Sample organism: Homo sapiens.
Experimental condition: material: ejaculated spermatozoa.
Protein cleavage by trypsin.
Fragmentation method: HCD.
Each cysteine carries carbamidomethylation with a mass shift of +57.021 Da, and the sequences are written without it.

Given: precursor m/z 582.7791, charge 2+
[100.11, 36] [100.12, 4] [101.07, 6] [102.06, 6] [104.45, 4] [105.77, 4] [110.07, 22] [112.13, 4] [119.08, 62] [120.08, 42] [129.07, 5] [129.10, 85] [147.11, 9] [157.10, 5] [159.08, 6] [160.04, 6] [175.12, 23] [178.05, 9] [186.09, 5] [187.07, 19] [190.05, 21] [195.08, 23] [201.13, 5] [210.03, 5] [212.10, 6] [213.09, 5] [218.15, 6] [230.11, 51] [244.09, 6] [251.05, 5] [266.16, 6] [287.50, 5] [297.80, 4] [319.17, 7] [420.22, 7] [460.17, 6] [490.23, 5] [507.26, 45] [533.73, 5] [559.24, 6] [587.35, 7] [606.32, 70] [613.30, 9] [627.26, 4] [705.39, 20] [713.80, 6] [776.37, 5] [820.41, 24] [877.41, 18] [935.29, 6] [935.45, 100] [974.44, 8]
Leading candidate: TQDDVVSTSGR
Assignment confidence: very high, 99%
Alternative assignments: none found
Modified residues: none
Explained intensity: 45%
Taxon: Homo sapiens
Order not shown by the fragments: T1-Q2, S9-G10
Peak annotations:
ion	m/z
y1	175.12
y3	319.17
y4	420.22
y5	507.26
y6	606.32
y7	705.39
y8	820.41
y9	935.45
b2	230.11
b4	460.17
b5	559.24
y5-NH3	490.23
b2-H2O	212.10
b2-NH3	213.09
internal QD	244.09
imm. Q	101.07